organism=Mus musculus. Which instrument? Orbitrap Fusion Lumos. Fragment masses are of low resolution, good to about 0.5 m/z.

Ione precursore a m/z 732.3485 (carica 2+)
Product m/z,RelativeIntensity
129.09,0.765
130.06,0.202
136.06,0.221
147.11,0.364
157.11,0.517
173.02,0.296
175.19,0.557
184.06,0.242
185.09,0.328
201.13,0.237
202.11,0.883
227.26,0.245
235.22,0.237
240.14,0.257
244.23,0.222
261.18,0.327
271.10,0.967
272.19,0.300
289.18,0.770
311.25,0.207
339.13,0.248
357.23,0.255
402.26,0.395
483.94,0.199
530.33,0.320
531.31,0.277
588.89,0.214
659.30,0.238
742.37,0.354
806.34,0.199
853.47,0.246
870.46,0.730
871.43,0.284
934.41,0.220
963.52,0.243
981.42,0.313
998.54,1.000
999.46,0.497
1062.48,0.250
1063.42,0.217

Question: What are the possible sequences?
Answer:
1. SNSIQQM(ox)EQLNR | 0.95

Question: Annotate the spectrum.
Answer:
mz,ion
175.19,y1
530.33,y4
659.30,y5
806.34,y6
202.11,b2
157.11,y1-H2O
184.06,b2-H2O
185.09,b2-NH3
261.18,a3
271.10,b3-H2O or y2-H2O
289.18,y2 or b3
402.26,y3 or b4
934.41,b8 or y7
1062.48,y8 or b9

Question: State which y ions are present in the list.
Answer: y1, y4, y5 and y6.

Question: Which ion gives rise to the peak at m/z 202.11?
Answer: m/z 202.11 is due to b2, that is, the first 2 residues (SN), charge 1+.

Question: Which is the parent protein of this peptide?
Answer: E3 ubiquitin-protein ligase HECW2 (Hecw2, Q6I6G8), residues 856 to 867.

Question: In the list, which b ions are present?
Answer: b2.